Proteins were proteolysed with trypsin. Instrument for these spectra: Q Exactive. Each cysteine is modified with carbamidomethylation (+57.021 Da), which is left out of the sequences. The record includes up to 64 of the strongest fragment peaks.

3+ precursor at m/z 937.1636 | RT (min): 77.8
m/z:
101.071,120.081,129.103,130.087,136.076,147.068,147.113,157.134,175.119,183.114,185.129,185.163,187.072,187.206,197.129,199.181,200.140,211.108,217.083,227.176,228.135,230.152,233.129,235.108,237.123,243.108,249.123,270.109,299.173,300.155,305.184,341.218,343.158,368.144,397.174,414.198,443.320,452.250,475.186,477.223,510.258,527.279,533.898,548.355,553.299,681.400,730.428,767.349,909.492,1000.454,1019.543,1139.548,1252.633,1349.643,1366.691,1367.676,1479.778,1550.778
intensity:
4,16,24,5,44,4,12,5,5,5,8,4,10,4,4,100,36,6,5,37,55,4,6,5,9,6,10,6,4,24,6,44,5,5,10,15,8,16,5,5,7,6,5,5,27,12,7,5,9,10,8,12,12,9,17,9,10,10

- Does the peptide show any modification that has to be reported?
  No, none.

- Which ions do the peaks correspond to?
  [(120.081, "immonium F"), (129.103, "y1-H2O"), (130.087, "y1-NH3"), (136.076, "immonium Y"), (147.113, "y1"), (157.134, "internal AL-CO"), (185.129, "internal AL"), (187.072, "internal DA"), (199.181, "a2"), (200.140, "internal IN-CO"), (227.176, "b2"), (228.135, "internal IN"), (230.152, "y2-H2O"), (235.108, "internal YA"), (243.108, "internal AGN"), (249.123, "internal TF"), (299.173, "internal NAL"), (300.155, "internal LDA"), (305.184, "y3"), (341.218, "b3"), (414.198, "internal NLDA"), (452.250, "y4"), (553.299, "y5"), (681.400, "y6"), (909.492, "y8"), (1139.548, "y10"), (1252.633, "y11"), (1349.643, "y12-NH3"), (1366.691, "y12"), (1479.778, "y13"), (1550.778, "y14")]

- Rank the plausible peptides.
  IINLDALTYAGNALNLDDVEKTFGTK (high)

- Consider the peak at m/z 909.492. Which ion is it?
  The peak at m/z 909.492 is y8: the last 8 residues (VEKTFGTK), charge 1+.

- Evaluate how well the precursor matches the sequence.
  Against the calculated m/z of 937.1588, the error is +5.1 ppm.

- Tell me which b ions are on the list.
  b2 and b3.

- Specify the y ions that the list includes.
  y1, y3, y4, y5, y6, y8, y10, y11, y12, y13 and y14.